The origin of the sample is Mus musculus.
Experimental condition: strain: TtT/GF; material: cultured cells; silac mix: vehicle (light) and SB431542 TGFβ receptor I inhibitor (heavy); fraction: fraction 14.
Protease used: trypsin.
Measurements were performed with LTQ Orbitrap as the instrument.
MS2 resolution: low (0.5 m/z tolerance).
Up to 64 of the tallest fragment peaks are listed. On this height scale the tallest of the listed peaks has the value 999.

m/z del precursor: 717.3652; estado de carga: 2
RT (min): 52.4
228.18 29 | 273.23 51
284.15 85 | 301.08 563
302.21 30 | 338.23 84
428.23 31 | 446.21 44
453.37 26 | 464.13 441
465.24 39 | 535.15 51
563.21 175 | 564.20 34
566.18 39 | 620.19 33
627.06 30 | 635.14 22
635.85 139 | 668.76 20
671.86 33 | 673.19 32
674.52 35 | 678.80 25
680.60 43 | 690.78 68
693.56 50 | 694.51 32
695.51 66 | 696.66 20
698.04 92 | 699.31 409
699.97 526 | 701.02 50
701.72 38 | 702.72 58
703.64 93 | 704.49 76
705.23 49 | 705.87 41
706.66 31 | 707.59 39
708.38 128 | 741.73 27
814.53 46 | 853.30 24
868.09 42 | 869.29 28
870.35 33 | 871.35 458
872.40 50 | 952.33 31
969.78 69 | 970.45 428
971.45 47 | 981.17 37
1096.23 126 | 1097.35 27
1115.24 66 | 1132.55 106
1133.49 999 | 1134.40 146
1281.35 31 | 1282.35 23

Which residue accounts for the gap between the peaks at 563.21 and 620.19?
They sit 56.98 apart, and that matches glycine (G) (residue mass 57.02).

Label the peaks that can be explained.
301.08 is b2, 338.23 is y3, 446.21 is b3-H2O, 464.13 is b3, 465.24 is b3+i, 535.15 is a4, 563.21 is b4, 564.20 is b4+i, 566.18 is y5, 620.19 is b5, 635.85 is y11^2, 708.38 is precursor-H2O^2, 853.30 is y8-H2O, 871.35 is y8, 872.40 is y8+i, 970.45 is y9, 971.45 is y9+i, 1133.49 is y10, 1134.40 is y10+i

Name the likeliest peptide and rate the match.
YHYVGTFLDGQK[Label:13C(6)]
Chance of being right: 99%

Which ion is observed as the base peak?
Peak at m/z 1133.49, assigned y10: the last 10 residues (YVGTFLDGQK), charge 1+.

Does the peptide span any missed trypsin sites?
No.

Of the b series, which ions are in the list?
b2, b3, b4 and b5.